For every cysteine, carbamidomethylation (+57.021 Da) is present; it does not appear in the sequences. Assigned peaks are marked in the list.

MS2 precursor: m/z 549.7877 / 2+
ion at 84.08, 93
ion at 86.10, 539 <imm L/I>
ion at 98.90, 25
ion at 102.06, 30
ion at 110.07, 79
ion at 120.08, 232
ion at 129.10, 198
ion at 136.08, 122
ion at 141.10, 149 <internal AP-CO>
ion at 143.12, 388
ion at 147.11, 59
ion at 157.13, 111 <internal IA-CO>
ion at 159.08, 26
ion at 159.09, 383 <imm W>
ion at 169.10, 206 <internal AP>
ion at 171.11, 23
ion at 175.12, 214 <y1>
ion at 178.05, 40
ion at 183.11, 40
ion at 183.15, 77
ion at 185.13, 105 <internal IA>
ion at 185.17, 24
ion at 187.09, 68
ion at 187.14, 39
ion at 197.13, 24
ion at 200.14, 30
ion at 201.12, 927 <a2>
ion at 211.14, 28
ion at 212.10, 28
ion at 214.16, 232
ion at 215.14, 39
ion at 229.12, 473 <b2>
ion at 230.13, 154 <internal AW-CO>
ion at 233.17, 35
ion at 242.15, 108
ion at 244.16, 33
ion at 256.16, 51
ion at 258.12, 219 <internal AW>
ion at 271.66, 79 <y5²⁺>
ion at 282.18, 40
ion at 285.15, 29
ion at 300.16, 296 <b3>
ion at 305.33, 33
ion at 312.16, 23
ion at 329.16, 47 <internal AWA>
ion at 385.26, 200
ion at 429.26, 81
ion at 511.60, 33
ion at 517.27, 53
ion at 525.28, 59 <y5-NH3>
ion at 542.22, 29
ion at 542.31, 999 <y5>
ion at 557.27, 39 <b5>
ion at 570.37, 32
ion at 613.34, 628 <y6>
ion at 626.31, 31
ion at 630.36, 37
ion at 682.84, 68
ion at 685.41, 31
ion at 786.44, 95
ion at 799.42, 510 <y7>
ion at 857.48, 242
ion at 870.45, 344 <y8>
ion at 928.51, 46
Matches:
1. DIAWAPGNVR - very high, 99%
Calculated monoisotopic mass: 1097.5618 Da; Precursor error: -0.9 ppm; Bonds covered: 5 of 9; Precursor neutral mass: 1097.561 Da; Order not shown by the fragments: D1-I2, P6-V9

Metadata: The sample was taken from Verticillium dahliae JR2. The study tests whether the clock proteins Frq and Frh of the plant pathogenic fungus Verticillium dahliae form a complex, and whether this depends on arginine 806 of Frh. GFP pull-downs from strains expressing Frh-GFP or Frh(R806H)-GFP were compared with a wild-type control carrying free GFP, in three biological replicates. Digest: trypsin. The instrument used was Q Exactive HF. Fragment m/z values are singly charged equivalents where a charge could be assigned, and as recorded otherwise.